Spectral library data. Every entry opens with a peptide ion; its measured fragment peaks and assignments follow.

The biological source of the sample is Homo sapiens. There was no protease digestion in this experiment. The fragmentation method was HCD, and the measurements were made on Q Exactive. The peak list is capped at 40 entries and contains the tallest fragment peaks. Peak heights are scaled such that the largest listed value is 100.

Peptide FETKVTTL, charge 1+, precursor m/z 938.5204
72.08 4 immonium V
73.07 22
75.04 6
84.08 12 immonium K-NH3
86.10 10 immonium L/I
129.10 36
131.07 5
147.10 78
187.07 5
203.13 8
212.14 10 int(TK-H2O)
226.16 13
230.15 63 int(TK)
233.15 5 y(2)
277.12 17 b(2)
329.22 7 int(TKV)
378.17 23 b(3)
430.27 6 int(TKVT)
481.26 52
488.25 18 b(4)-H2O
506.26 31 b(4)
527.36 20
531.32 5
561.37 11 y(5)
577.34 13 a(5)
586.32 5
587.32 37 b(5)-H2O
605.33 100 b(5)
662.41 20 y(6)
688.37 13 b(6)-H2O
706.38 41 b(6)
725.38 10
771.41 8
789.41 16 b(7)-H2O
807.42 24 b(7)
902.50 9
920.51 12 parent-H2O
927.51 28
929.54 5
959.54 26
Estimated probability: 99%